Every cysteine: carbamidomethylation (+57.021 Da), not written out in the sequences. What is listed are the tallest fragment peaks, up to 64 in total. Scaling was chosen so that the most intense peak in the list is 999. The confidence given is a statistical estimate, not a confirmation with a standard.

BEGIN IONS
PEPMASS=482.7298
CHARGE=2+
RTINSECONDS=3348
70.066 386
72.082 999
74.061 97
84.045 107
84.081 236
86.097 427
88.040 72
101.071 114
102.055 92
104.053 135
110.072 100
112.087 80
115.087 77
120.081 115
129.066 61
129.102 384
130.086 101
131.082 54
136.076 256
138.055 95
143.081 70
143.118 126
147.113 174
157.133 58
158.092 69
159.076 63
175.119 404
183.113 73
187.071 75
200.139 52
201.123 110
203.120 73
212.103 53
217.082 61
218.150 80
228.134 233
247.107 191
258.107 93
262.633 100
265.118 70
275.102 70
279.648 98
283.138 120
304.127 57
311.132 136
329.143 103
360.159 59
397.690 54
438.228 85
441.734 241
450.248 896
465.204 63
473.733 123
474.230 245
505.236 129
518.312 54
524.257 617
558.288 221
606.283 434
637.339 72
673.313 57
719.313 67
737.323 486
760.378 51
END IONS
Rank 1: AGVMTNSER
ID confidence: 99%
Close rivals: none found
PTMs: none
Calculated monoisotopic mass: 963.4444 Da
Share of listed intensity explained: 34%
Bonds covered: 5 of 8
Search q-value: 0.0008
Measured neutral mass: 963.445 Da
Order not shown by the fragments: A1-G2, N6-E8
Peak identities:
m/z 72.082: imm. V
m/z 737.323: y6
m/z 606.283: y5
m/z 175.119: y1
m/z 228.134: b3
m/z 104.053: imm. M
m/z 505.236: y4
m/z 101.071: a2
m/z 84.045: imm. E-18
m/z 74.061: imm. T
m/z 102.055: imm. E
m/z 112.087: imm. R-17
m/z 158.092: y1-17
m/z 719.313: y6-18
m/z 129.066: b2
m/z 360.159: y6-18(2+)
m/z 200.139: a3

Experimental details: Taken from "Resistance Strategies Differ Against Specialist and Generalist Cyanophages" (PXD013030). Conditions of this sample: organism: Synechococcus; treatment: cyanophage infection. Digestion was done with trypsin. The peptide ions were fragmented by HCD; the mass spectrometer was Q Exactive.